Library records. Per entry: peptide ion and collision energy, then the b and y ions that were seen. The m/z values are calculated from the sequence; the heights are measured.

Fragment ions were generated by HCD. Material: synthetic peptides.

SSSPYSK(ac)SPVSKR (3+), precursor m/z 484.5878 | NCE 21
175.071   14 "b2"
262.103   4 "b3"
293.687   1 "y5(2+)"
422.256   1 "y7(2+)"
465.772   7 "y8(2+)"
547.304   11 "y9(2+)"
586.367   2 "y5"
595.830   100 "y10(2+)"
639.346   75 "y11(2+)"
682.862   10 "y12(2+)"

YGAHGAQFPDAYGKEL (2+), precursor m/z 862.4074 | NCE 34
132.102   4 "y1"
221.092   20 "b2"
261.145   4 "y2"
292.129   5 "b3"
389.239   31 "y3"
429.188   48 "b4"
446.261   36 "y4"
465.217   8 "b9(2+)"
486.210   38 "b5"
522.730   22 "b10(2+)"
557.247   51 "b6"
558.249   15 "b11(2+)"
584.288   3 "y10(2+)"
609.324   11 "y5"
668.291   9 "b13(2+)"
680.361   10 "y6"
685.305   73 "b7"
716.846   6 "y13(2+)"
795.388   3 "y7"
796.860   15 "b15(2+)"
832.374   100 "b8"
892.441   27 "y8"
1039.510   10 "y9"
1044.453   39 "b10"
1115.490   47 "b11"
1238.605   3 "y11"
1278.554   25 "b12"
1295.627   13 "y12"
1335.575   21 "b13"

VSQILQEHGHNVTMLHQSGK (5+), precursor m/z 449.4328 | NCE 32
147.113   16 "y1"
187.108   29 "b2"
204.134   16 "y2"
278.646   23 "y5(2+)"
291.166   36 "y3"
315.166   8 "b3"
335.188   14 "y6(2+)"
400.708   10 "y7(2+)"
417.880   1 "y11(3+)"
419.225   45 "y4"
428.250   4 "b4"
436.887   4 "y12(3+)"
451.232   23 "y8(2+)"
482.574   10 "y13(3+)"
500.766   11 "y9(2+)"
525.596   4 "b14(3+)"
556.284   100 "y5"
557.787   7 "y10(2+)"
568.274   7 "y15(3+)"
605.969   23 "y16(3+)"
622.313   5 "b11(2+)"
626.317   8 "y11(2+)"
643.664   4 "y17(3+)"
654.828   15 "y12(2+)"
669.368   51 "y6"
680.674   4 "b18(3+)"
715.360   8 "y19(3+)"
723.357   19 "y13(2+)"
787.891   11 "b14(2+)"
800.408   42 "y7"
851.908   10 "y15(2+)"
901.456   64 "y8"
908.450   10 "y16(2+)"
1000.524   10 "y9"
1114.567   8 "y10"
1243.618   1 "b11"
1251.626   3 "y11"
1308.648   3 "y12"

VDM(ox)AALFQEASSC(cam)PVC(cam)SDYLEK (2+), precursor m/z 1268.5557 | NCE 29
147.113   9 "y1"
276.155   15 "y2"
362.138   38 "b3"
389.239   28 "y3"
433.175   26 "b4"
504.212   79 "b5"
552.303   38 "y4"
617.296   75 "b6"
667.330   20 "y5"
754.362   41 "y6"
764.365   45 "b7"
892.423   15 "b8"
914.392   59 "y7"
1013.461   4 "y8"
1021.466   19 "b9"
1092.503   19 "b10"
1110.514   100 "y9"
1179.535   5 "b11"
1270.544   35 "y10"
1357.576   37 "y11"
1444.608   44 "y12"
1515.645   34 "y13"
1644.688   22 "y14"
1772.747   10 "y15"
1919.815   14 "y16"

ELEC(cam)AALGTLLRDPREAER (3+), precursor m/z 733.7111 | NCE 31
175.119   3 "y1"
243.134   1 "b2"
379.201   100 "y6(2+)"
757.395   2 "y6"
798.944   1 "y14(2+)"
834.463   1 "y15(2+)"
914.478   2 "y16(2+)"
979.000   2 "y17(2+)"
1442.731   17 "b13"

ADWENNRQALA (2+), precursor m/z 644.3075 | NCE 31
187.071   25 "b2"
203.139   50 "y2"
507.723   40 "b8(2+)"
543.242   29 "b9(2+)"
672.379   30 "y6"
786.422   100 "y7"
886.380   19 "b7"
915.464   91 "y8"
1014.439   30 "b8"
1085.476   80 "b9"
1101.544   24 "y9"

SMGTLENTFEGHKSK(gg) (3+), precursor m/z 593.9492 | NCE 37
131.081   9 "y1(2+)"
219.080   51 "b2"
276.101   21 "b3"
377.149   8 "b4"
473.741   9 "y7(2+)"
476.283   73 "y3"
524.265   21 "y8(2+)"
581.286   24 "y9(2+)"
613.342   36 "y4"
645.807   15 "y10(2+)"
670.363   100 "y5"
781.384   28 "y13(2+)"
799.406   57 "y6"
946.474   75 "y7"
1047.522   46 "y8"
1161.565   46 "y9"
1290.607   20 "y10"

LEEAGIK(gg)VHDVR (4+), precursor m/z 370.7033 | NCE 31
175.119   15 "y1"
243.134   24 "b2"
263.640   15 "y4(2+)"
274.187   100 "y2"
313.174   10 "y5(2+)"
327.526   10 "y7(3+)"
346.533   1 "y8(3+)"
370.212   6 "y9(3+)"
372.177   8 "b3"
389.214   25 "y3"
434.243   31 "y6(2+)"
443.214   2 "b4"
490.785   31 "y7(2+)"
500.235   4 "b5"
519.296   18 "y8(2+)"
526.273   51 "y4"
546.296   1 "b9(2+)"
554.815   11 "y9(2+)"
613.319   1 "b6"
619.336   1 "y10(2+)"
625.342   41 "y5"
867.480   8 "y6"

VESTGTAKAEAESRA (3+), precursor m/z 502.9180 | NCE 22
229.118   39 "b2"
316.150   3 "b3"
333.188   2 "y3"
466.743   2 "y9(2+)"
487.743   1 "b10(2+)"
517.267   2 "y10(2+)"
533.268   2 "y5"
545.778   11 "y11(2+)"
596.302   9 "y12(2+)"
639.818   100 "y13(2+)"
704.339   16 "y14(2+)"

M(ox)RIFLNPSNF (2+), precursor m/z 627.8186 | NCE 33
166.086   14 "y1"
280.129   16 "y2"
304.144   3 "b2"
339.194   2 "b5(2+)"
367.161   3 "y3"
396.215   7 "b6(2+)"
417.228   3 "b3"
444.742   2 "b7(2+)"
464.214   20 "y4"
488.258   1 "b8(2+)"
564.296   14 "b4"
578.257   2 "y5"
677.380   30 "b5"
791.423   100 "b6"
975.508   13 "b8"
1089.551   3 "b9"

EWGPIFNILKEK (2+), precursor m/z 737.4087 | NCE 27
147.113   8 "y1"
276.155   11 "y2"
316.129   12 "b2"
373.151   4 "b3"
404.250   18 "y3"
517.334   10 "y4"
551.337   33 "y9(2+)"
579.848   100 "y10(2+)"
583.287   3 "b5"
630.419   6 "y5"
672.887   25 "y11(2+)"
730.356   2 "b6"
744.461   22 "y6"
844.399   1 "b7"
891.530   44 "y7"
957.483   2 "b8"
1004.614   8 "y8"
1070.567   3 "b9"
1101.667   31 "y9"
1158.688   73 "y10"
1198.662   2 "b10"
1327.704   4 "b11"

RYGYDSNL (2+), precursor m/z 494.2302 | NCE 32
132.102   21 "y1"
246.145   3 "y2"
320.172   6 "b2"
377.193   19 "b3"
540.257   48 "b4"
655.283   100 "b5"
742.315   25 "b6"
856.358   39 "b7"

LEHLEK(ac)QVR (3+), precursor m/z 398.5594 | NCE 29
175.119   63 "y1"
243.134   8 "b2"
274.187   73 "y2"
286.679   4 "y4(2+)"
380.193   100 "b3"
396.716   8 "b6(2+)"
402.246   98 "y3"
407.743   2 "y6(2+)"
476.272   45 "y7(2+)"
493.277   26 "b4"
540.793   22 "y8(2+)"
572.352   50 "y4"
622.320   28 "b5"
701.394   52 "y5"
792.425   3 "b6"
814.478   74 "y6"